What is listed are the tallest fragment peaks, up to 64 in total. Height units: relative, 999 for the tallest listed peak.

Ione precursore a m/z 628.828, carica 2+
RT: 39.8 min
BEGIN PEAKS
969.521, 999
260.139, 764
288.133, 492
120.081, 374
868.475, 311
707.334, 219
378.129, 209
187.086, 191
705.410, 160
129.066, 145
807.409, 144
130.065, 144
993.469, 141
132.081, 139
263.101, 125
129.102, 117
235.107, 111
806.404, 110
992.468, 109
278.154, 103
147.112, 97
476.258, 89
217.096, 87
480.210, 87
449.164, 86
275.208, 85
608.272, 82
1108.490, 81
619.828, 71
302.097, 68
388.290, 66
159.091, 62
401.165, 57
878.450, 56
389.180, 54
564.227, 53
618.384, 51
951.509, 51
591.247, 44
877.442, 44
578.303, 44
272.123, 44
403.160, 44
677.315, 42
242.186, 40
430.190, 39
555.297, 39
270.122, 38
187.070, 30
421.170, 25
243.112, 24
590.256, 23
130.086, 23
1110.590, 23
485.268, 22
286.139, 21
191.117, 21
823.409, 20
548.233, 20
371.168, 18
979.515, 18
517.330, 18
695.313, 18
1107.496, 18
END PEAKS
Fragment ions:
m/z 147.112: y1
m/z 275.208: y2
m/z 388.290: y3
m/z 517.330: y4
m/z 618.384: y5
m/z 705.410: y6
m/z 868.475: y7
m/z 969.521: y8
m/z 485.268: y8 2+
m/z 578.303: y9 2+
m/z 288.133: b2
m/z 389.180: b3
m/z 129.102: y1-H2O
m/z 130.086: y1-NH3
m/z 951.509: y8-H2O
m/z 476.258: y8-H2O 2+
m/z 270.122: b2-H2O
m/z 371.168: b3-H2O
m/z 260.139: a2
m/z 619.828: p-H2O 2+
m/z 242.186: int LK
m/z 159.091: imm W
First choice: TWTYSTELKK
Est. probability: 99%
Other contenders: nothing close
PTMs: none
Elemental formula: C58H89N13O18
Monoisotopic mass: 1255.6449 Da
Intensity explained: 51%
Bond coverage: 9 of 9
Species: Homo sapiens
Precursor neutral mass: 1255.641 Da
Order not shown by the fragments: none

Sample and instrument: Species: Homo sapiens. Fragmentation: HCD.